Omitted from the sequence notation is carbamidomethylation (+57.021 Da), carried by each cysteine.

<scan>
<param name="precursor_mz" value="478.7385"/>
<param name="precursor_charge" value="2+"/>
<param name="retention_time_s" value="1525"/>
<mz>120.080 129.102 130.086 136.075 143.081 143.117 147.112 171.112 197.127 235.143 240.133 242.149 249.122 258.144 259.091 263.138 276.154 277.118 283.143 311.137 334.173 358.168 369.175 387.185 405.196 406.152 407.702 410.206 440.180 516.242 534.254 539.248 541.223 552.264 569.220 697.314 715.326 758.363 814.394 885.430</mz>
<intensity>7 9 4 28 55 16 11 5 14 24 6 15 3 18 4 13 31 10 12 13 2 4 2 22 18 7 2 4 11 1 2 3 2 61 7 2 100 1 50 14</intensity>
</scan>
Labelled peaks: 147.11 = y1; 276.15 = y2; 405.20 = y3; 552.26 = y4; 715.33 = y5; 358.17 = y5(2+); 814.39 = y6; 407.70 = y6(2+); 885.43 = y7; 143.08 = b2; 242.15 = b3; 129.10 = y1-H2O; 130.09 = y1-NH3; 258.14 = y2-H2O; 387.19 = y3-H2O; 534.25 = y4-H2O; 697.31 = y5-H2O; 143.12 = int(AV-CO); 171.11 = int(AV); 235.14 = int(VY-CO); 249.12 = int(FE-CO); 259.09 = int(EE); 263.14 = int(VY); 277.12 = int(FE); 283.14 = int(YF-CO); 311.14 = int(YF); 334.17 = int(AVY); 410.21 = int(VYF); 440.18 = int(YFE); 539.25 = int(VYFE); 569.22 = int(YFEE); 120.08 = imm. F; 136.08 = imm. Y
Best match: AAVYFEEK 99%
Modified residues: none; Formula: C45H65N9O14; Precursor error: -2.8 ppm; Explained intensity: 94%; Bonds covered: 7 of 7; Species: Caenorhabditis elegans; Measured neutral mass: 955.462 Da

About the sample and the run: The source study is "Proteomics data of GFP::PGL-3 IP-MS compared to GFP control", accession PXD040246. The biological source of the sample is Caenorhabditis elegans. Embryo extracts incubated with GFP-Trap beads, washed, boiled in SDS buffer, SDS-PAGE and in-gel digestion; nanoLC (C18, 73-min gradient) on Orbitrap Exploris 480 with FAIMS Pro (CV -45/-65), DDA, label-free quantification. Cleaved with trypsin. Acquired on Orbitrap Exploris 480 with HCD.